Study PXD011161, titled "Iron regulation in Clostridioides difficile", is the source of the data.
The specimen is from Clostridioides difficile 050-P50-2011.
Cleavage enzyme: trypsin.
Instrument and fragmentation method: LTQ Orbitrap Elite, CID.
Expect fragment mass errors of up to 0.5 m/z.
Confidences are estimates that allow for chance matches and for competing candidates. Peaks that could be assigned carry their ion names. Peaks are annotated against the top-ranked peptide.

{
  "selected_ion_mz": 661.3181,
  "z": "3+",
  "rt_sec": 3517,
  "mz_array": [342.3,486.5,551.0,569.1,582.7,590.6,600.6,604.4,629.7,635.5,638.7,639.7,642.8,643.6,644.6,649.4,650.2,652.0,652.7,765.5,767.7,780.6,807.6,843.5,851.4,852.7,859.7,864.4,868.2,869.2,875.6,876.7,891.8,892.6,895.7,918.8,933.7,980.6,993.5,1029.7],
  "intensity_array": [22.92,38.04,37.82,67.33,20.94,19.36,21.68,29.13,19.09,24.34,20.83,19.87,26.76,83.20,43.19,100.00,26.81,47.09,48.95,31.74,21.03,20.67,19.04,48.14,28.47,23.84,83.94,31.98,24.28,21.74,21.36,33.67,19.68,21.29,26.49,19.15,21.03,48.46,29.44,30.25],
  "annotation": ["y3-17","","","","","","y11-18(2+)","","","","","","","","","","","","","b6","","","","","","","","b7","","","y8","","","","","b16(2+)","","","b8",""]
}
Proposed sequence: VFEM(ox)ELVENTDENGVLK 90%
Formula: C85H136N20O32S
Calculated monoisotopic mass: 1980.9350 Da
Backbone bonds with an ion: 5 of 16
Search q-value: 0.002
Order taken from the database: V1-L6, T10-L16